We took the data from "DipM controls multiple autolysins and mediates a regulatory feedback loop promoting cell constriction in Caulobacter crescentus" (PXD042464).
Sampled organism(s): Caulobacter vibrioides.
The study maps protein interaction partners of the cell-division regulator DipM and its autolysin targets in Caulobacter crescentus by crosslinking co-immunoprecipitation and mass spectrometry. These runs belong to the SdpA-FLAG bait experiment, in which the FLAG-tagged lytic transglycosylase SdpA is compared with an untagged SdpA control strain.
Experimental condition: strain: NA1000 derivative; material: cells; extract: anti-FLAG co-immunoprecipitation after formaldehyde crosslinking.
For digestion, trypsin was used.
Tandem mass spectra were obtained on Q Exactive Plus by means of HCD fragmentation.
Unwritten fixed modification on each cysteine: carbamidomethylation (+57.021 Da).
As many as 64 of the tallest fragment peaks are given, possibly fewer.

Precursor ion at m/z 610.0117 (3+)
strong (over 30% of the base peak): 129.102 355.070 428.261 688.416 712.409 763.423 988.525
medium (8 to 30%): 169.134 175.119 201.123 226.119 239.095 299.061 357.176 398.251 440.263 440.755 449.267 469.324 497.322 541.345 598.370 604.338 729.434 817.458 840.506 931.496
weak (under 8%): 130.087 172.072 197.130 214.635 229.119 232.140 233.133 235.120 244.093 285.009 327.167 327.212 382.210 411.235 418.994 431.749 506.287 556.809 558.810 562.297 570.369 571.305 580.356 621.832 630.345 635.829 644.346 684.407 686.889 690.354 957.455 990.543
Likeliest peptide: RVAAVTNKGNEFIPVGR (confidence 99%)
Modifications: none; Chemical formula: C80H134N26O23; Precursor mass error: +1.0 ppm; Share of listed intensity explained: 64%; Organism: Caulobacter vibrioides; Stretches of unproven order: R1-A3, P14-V15
Fragment matches: y4 at 428.261; y9 at 988.525; y6 at 688.416; b7 at 712.409; y5 at 541.345; b5 at 497.322; y8 at 931.496; p-NH3^3 at 604.338; b6 at 598.370; b9^2 at 449.267; internal PV-CO at 169.134; y7 at 817.458; b9-H2O^2 at 440.263; b4 at 398.251; a5 at 469.324; b9-NH3^2 at 440.755; y1 at 175.119; b8 at 840.506; internal VT at 201.123; b12^2 at 644.346; b6-H2O at 580.356; y10^2 at 558.810; internal PV at 197.130; y4-NH3 at 411.235; b10^2 at 506.287; b12-NH3^2 at 635.829; a6 at 570.369; y4^2 at 214.635; b11-NH3^2 at 562.297; y2 at 232.140; internal GN at 172.072; internal NE at 244.093; b3 at 327.212